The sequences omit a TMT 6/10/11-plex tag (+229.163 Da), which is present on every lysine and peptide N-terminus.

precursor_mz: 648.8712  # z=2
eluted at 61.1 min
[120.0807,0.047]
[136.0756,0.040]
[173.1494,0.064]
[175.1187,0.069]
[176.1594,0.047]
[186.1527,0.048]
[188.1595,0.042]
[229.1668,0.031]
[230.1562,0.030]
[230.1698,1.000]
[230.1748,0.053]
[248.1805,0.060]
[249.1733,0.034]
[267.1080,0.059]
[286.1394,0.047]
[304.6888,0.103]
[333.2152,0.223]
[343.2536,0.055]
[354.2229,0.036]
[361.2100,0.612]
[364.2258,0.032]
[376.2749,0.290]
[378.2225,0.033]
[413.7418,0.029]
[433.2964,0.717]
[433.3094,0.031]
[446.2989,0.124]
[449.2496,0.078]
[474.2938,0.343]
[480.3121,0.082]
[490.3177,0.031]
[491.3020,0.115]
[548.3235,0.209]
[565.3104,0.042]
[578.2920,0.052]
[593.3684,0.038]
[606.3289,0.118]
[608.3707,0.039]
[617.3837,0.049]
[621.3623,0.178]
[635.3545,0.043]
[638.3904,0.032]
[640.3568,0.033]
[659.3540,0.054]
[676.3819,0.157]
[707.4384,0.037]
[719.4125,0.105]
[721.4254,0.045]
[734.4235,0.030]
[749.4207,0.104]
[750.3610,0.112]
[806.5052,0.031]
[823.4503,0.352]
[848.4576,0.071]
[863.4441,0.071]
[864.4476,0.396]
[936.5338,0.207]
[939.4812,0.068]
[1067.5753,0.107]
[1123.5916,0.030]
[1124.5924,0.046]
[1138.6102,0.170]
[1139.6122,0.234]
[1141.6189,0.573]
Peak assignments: 376.27 = y1+ +K | 433.30 = y2+ +G | 548.32 = y3+ +D | 676.38 = y4+ +Q | 823.45 = y5+ +F | 936.53 = y6+ +I | 361.21 = b1+ +M | 474.29 = b2+ +I | 621.36 = b3+ +F | 749.42 = b4+ +Q | 864.45 = b5+ +D | 659.35 = y4-NH3+ | 333.22 = a1+ | 446.30 = a2+ | 593.37 = a3+ | 721.43 = a4+ | 640.36 = prec-NH3++ | 120.08 = imm(F) | 230.17 = cleaved tag
Ranking:
  MIFQDGK | secure
Modifications: only the fixed ones
Molecular formula: C53[13C]8H99N11[15N]2O15S
Calculated monoisotopic mass: 1295.7313 Da
Mass error: -2.7 ppm
Backbone bonds with an ion: 6 of 6
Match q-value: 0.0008
Protein match: Larval serum protein 1 beta chain (Lsp1beta, P11996)
Neutral mass: 1295.728 Da

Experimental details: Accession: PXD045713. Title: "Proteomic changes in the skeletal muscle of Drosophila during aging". The sample under study is from Drosophila melanogaster. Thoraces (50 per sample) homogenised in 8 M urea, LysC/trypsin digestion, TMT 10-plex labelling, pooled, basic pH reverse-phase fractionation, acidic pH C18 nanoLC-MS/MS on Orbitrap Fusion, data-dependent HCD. Protease for the digest: trypsin. Instrument: Orbitrap Fusion, HCD.